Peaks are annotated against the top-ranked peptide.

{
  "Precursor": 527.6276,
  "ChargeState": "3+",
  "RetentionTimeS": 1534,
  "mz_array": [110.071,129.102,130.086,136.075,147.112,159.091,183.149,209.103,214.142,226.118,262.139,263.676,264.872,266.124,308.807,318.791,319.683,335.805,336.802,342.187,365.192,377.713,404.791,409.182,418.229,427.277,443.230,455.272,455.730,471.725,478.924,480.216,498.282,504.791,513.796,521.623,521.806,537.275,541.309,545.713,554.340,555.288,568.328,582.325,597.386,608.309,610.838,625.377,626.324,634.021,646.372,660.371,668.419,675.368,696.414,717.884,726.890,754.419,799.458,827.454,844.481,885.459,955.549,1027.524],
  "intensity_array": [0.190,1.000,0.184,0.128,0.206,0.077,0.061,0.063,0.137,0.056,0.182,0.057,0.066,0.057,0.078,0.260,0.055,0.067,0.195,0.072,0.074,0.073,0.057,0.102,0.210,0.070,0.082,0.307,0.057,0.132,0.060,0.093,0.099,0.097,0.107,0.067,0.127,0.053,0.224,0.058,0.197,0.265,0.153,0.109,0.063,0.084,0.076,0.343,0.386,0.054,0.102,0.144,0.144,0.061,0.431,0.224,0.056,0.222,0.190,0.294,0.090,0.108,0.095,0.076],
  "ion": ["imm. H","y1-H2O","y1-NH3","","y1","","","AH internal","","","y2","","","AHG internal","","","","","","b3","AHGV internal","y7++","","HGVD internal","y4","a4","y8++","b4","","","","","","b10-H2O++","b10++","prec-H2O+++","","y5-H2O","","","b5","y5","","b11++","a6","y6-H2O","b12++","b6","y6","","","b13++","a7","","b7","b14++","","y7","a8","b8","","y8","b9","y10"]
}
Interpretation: ARNIVAAMKAHGVDK [99%]
Chemical formula: C67H117N23O19S | Calculated monoisotopic mass: 1579.8617 Da | Precursor mass error: -0.4 ppm | Explained intensity: 71% | Protein match: Flavin reductase (NADPH) (BLVRB, P30043) | Measured neutral mass: 1579.861 Da

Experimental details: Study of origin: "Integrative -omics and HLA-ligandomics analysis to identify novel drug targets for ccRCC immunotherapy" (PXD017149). Sample species: Homo sapiens. The sample: material: tumor tissue; clinical group: clear cell renal cell carcinoma; extract: HLA class II peptides (Tü39 and L243 immunoprecipitation). Sample preparation did not include digestion with a protease. The instrument was LTQ Orbitrap, and the fragmentation method was HCD.